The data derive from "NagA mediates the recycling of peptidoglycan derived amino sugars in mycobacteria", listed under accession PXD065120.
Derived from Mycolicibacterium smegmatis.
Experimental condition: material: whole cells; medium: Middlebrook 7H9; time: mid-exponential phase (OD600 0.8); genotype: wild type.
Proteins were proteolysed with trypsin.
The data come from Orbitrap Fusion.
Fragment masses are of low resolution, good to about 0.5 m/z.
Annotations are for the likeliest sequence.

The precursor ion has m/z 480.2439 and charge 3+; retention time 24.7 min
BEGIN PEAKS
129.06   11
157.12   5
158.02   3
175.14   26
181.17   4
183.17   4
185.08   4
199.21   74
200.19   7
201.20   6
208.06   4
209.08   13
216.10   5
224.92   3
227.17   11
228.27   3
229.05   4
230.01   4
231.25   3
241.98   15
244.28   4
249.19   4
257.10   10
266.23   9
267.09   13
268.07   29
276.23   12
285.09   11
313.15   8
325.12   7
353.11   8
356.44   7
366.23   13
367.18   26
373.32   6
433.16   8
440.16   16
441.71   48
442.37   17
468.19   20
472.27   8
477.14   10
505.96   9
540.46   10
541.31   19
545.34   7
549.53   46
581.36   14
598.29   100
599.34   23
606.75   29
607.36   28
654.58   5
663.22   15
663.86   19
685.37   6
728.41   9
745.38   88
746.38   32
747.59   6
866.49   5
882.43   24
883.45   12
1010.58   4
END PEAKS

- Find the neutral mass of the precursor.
  Neutral mass: 1437.710 Da; formula: (m/z − 1.00728) × 3.

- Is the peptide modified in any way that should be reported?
  The answer is no.

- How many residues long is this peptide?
  Peptide length = 13 residues.

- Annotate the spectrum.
  y1 175.14 | y2 276.23 | y4 541.31 | y5 598.29 | y6 745.38 | y6(2+) 373.32 | y7 882.43 | y7(2+) 441.71 | y8(2+) 477.14 | y9 1010.58 | y9(2+) 505.96 | y10(2+) 549.53 | y11(2+) 606.75 | y12(2+) 663.22 | b2 227.17 | y1-H2O 157.12 | y5-NH3 581.36 | y10-H2O(2+) 540.46 | b2-H2O 209.08 | a2 199.21 | b5-H2O or y8-H2O(2+) 468.19 | y5 M+1 599.34 | y6 M+1 746.38 | y7 M+1 883.45

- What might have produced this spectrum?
  LLDSGAHFGHQTR - confident, 99%